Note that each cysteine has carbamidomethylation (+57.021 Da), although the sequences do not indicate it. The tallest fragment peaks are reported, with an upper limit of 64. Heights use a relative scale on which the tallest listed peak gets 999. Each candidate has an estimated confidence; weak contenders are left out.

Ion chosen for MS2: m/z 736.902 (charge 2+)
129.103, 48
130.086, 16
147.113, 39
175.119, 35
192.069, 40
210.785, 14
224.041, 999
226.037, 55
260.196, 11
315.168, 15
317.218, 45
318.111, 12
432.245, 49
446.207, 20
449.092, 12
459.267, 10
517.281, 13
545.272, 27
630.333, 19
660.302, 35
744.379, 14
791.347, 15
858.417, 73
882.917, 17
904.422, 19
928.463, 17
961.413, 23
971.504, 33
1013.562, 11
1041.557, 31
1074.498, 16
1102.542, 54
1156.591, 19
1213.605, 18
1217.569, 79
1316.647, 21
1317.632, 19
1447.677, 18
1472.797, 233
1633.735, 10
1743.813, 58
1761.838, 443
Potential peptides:
1. VARTEEELIN(deam)GIK (0.90)
Mods: deamidation on N10
Elemental formula: C63H109N17O23
Theoretical neutral mass: 1471.7882 Da
Share of listed intensity explained: 19%
Precursor neutral mass: 1471.789 Da
Residues whose order the peaks leave open: V1-I9
Peak annotations:
129.103, 48 y1-H2O
130.086, 16 y1-NH3
147.113, 39 y1
175.119, 35 unassigned
192.069, 40 unassigned
210.785, 14 unassigned
224.041, 999 unassigned
226.037, 55 unassigned
260.196, 11 y2
315.168, 15 unassigned
317.218, 45 y3
318.111, 12 unassigned
432.245, 49 y4
446.207, 20 unassigned
449.092, 12 unassigned
459.267, 10 unassigned
517.281, 13 unassigned
545.272, 27 unassigned
630.333, 19 unassigned
660.302, 35 unassigned
744.379, 14 unassigned
791.347, 15 unassigned
858.417, 73 unassigned
882.917, 17 unassigned
904.422, 19 unassigned
928.463, 17 unassigned
961.413, 23 unassigned
971.504, 33 unassigned
1013.562, 11 a9
1041.557, 31 b9
1074.498, 16 unassigned
1102.542, 54 unassigned
1156.591, 19 b10
1213.605, 18 b11
1217.569, 79 unassigned
1316.647, 21 unassigned
1317.632, 19 unassigned
1447.677, 18 unassigned
1472.797, 233 parent
1633.735, 10 unassigned
1743.813, 58 unassigned
1761.838, 443 unassigned

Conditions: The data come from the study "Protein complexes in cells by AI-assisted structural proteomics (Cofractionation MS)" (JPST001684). Sample organism: Bacillus subtilis subsp. subtilis str. 168. The sample: strain: 168. Peptides were produced with trypsin as the protease. The mass spectrometer used for acquisition was Q Exactive.